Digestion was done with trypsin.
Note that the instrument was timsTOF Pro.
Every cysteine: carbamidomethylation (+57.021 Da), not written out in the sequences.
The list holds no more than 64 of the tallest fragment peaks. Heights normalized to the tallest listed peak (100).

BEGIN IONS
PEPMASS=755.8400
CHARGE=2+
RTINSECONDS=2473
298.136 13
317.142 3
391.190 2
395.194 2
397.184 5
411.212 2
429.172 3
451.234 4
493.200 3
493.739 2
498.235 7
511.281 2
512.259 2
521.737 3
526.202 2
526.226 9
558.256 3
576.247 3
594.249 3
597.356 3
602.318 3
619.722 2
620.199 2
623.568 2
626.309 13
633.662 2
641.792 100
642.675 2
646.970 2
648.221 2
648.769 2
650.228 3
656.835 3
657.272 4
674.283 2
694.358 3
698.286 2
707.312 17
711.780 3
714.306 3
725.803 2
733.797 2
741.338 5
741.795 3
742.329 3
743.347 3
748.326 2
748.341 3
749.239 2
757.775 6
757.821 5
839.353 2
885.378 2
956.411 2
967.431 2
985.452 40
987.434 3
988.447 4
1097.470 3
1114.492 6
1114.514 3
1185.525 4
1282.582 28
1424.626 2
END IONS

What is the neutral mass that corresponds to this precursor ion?
1509.665 Da, calculated as (m/z − 1.00728) × 2.

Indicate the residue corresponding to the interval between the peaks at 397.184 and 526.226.
Observed difference: 129.042. Matching residue: glutamate (E). Residue mass: 129.043.

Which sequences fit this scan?
PMPAEPFDNTTYK
Estimated confidence: 0.99

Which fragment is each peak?
y11++ (641.792), y8+ (985.452), y11+ (1282.582), y12++ (707.312), int PAE (298.136), y5+ (626.309), b5+ (526.226), a5+ (498.235), y6+ (741.338), b4+ (397.184), y10+ (1185.525), int MPAE (429.172), y9-NH3+ (1097.470), y9+ (1114.514), int NTT (317.142), b8+ (885.378), y4+ (512.259), y3+ (411.212), y8-H2O+ (967.431)

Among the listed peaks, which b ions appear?
b4, b5 and b8.

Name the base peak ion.
The ion at m/z 641.792 is y11++, corresponding to the last 11 residues (PAEPFDNTTYK), charge 2+.

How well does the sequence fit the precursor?
Calculated m/z: 755.8478; error: -10.3 ppm.

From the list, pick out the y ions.
y3, y4, y5, y6, y8, y9, y10, y11 and y12.